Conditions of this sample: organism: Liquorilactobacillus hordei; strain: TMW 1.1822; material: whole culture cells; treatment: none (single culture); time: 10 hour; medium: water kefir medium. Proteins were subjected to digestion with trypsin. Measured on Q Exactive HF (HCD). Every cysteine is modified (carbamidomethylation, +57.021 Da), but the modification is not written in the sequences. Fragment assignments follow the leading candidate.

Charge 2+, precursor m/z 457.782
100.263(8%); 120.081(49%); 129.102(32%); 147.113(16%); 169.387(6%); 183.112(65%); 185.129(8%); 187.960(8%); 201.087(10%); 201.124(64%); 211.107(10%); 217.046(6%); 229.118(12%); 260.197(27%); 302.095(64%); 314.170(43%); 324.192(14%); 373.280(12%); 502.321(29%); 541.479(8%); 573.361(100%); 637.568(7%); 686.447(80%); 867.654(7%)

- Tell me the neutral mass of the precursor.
  From (m/z − 1.00728) × 2 we get 913.549 Da.

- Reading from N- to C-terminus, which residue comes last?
  The residue is lysine (K).

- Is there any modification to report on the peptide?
  None to report.

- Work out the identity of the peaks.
  147.113 [y1 +K] | 260.197 [y2 +L] | 373.280 [y3 +L] | 502.321 [y4 +E] | 573.361 [y5 +A] | 686.447 [y6 +I] | 229.118 [b2 +EV] | 129.102 [y1-H2O] | 211.107 [b2-H2O] | 324.192 [b3-H2O] | 201.124 [a2] | 185.129 [IA internal] | 201.087 [AE internal] | 314.170 [IAE internal]

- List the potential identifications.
  EVIAELLK
Estimated confidence: 99%
Not ruled out: none found

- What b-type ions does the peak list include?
  b2.

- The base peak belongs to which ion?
  The ion observed at m/z 573.361 is y5. It represents the last 5 residues (AELLK), charge 1+.

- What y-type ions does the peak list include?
  y1, y2, y3, y4, y5 and y6.

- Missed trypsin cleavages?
  It has none.